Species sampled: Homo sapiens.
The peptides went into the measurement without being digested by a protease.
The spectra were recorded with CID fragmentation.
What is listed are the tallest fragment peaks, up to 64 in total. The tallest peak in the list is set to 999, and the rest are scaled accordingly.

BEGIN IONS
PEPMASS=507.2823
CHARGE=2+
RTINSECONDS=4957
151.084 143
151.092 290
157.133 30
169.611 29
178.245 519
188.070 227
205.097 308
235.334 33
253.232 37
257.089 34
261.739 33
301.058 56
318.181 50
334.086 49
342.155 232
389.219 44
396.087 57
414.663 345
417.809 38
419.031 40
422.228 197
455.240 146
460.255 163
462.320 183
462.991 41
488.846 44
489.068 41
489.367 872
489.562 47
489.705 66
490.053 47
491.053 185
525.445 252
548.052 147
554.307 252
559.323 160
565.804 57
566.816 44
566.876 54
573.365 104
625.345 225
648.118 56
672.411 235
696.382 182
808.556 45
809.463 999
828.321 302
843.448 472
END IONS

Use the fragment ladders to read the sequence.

The precursor m/z of 507.2823 at charge 2+ translates to a neutral mass of 1012.550 Da.

Start at 19.018 (water plus a proton) and follow the y series from the C-terminus:
y1 205.097: +186.079 = W
y2 342.155: +137.058 = H
y3 455.240: +113.085 = L/I
y4 554.307: +99.067 = V
y5 625.345: +71.038 = A
y6 696.382: +71.037 = A
y7 843.448: +147.066 = F
End of the y ladder to MH+: 170.11 = tentatively A + V, or G + L/I, order unknown

We read the b series from the N-terminus, starting from a proton (1.007):
b 318.181: +317.174 = an unassigned stretch
b 389.219: +71.038 = A
b 460.255: +71.036 = A
b 559.323: +99.068 = V
b 672.411: +113.088 = L/I
b 809.463: +137.052 = H
MH+ minus water minus the last b ion: 186.08 = W

Partial sequence: {170.11}FAAVLHW. L is written for L/I.

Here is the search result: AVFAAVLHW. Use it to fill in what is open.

- AV: calculated 170.106, observed 170.11
The whole peptide comes to 1012.549 Da, against 1012.550 measured.

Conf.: 0.99
Assignments: 809.463: b8; 843.448: y7; 205.097: y1; 554.307: y4; 672.411: b7; 342.155: y2; 625.345: y5; 422.228: y7²⁺; 696.382: y6; 460.255: b5; 559.323: b6; 455.240: y3; 318.181: b3; 389.219: b4